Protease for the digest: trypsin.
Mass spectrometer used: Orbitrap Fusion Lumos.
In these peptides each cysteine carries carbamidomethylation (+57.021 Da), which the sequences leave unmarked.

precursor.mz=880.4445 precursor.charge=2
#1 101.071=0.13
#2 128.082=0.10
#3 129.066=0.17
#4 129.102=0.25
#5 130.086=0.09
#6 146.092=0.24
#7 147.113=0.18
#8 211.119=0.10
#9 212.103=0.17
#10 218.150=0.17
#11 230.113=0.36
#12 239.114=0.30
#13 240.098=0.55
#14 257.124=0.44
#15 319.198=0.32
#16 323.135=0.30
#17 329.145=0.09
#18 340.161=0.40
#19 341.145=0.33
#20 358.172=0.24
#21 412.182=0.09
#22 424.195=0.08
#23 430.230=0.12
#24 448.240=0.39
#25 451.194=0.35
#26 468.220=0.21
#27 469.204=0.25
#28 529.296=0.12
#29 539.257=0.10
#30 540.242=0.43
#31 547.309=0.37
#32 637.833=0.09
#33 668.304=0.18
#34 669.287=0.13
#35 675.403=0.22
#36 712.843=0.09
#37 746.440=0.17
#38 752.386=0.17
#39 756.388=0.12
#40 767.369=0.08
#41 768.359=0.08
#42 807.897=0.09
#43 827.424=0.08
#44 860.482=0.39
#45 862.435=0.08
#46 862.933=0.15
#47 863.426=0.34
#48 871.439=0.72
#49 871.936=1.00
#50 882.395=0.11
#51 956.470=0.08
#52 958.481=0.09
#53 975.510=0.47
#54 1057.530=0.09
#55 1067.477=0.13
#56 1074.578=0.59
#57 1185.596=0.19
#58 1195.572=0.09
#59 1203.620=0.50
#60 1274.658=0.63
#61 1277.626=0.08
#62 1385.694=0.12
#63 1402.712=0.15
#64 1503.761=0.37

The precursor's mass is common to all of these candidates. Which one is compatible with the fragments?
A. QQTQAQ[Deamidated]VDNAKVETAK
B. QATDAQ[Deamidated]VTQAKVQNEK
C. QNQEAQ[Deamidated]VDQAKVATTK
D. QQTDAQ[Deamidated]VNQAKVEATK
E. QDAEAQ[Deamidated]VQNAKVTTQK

A
For the b and y ions, the match counts are 18 for A, 1 for B, 1 for C, 11 for D and 1 for E.

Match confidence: 99%
Annotation: a1 at 101.071, y1-H2O at 129.102, y1-NH3 at 130.086, y1 at 147.113, QT-H2O internal at 212.103, y2 at 218.150, QT internal at 230.113, b2-H2O at 239.114, b2-NH3 at 240.098, b2 at 257.124, y3 at 319.198, QAQ[Deamidated] internal at 329.145, b3-H2O at 340.161, b3-NH3 at 341.145, b3 at 358.172, y4-H2O at 430.230, y4 at 448.240, b4-H2O at 468.220, b4-NH3 at 469.204, y5-H2O at 529.296, b5-H2O at 539.257, b5-NH3 at 540.242, y5 at 547.309, y12(2+) at 637.833, b6-H2O at 668.304, b6-NH3 at 669.287, y6 at 675.403, y7 at 746.440, y14(2+) at 752.386, b7-H2O at 767.369, y15-NH3(2+) at 807.897, y8 at 860.482, p-H2O(2+) at 871.439, p-NH3(2+) at 871.936, b8-H2O at 882.395, y9-NH3 at 958.481, y9 at 975.510, b10-H2O at 1067.477, y10 at 1074.578, b11-H2O at 1195.572, y11 at 1203.620, y12 at 1274.658, y13-NH3 at 1385.694, y13 at 1402.712, y14 at 1503.761